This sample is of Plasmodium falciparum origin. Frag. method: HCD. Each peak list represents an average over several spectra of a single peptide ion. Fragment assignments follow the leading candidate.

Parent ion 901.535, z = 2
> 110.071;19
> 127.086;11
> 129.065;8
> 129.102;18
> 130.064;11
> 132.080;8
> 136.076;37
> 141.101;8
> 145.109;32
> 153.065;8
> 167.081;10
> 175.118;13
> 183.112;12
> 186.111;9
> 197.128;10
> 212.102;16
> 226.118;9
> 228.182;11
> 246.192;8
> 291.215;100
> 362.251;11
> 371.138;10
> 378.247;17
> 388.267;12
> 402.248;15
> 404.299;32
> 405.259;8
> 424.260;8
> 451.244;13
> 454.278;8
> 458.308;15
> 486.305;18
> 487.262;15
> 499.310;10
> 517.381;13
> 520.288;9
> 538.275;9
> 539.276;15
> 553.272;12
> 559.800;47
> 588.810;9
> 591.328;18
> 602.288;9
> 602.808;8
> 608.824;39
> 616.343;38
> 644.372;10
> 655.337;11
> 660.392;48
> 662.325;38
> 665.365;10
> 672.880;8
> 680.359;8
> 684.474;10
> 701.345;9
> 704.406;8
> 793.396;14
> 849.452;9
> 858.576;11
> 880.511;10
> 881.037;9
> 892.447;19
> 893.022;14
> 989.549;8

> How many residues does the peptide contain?
Residues: 13.

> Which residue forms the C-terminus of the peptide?
R = arginine.

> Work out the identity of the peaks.
175.118 is y1, 458.308 is y4, 684.474 is y6, 660.392 is b3, 989.549 is b6, 559.800 is b7^2+, 616.343 is b8^2+, 672.880 is b9^2+, 893.022 is precursor-NH3^2+, 145.109 is intact tag

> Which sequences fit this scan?
[+144.1021]-K[+144.1021]QDSLEELIVAIR (prob. 99%)

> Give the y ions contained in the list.
y1, y4 and y6.

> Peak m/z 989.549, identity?
The ion b6 accounts for m/z 989.549: the first 6 residues (KQDSLE), charge 1+.

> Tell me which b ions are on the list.
b3, b6, b7, b8 and b9.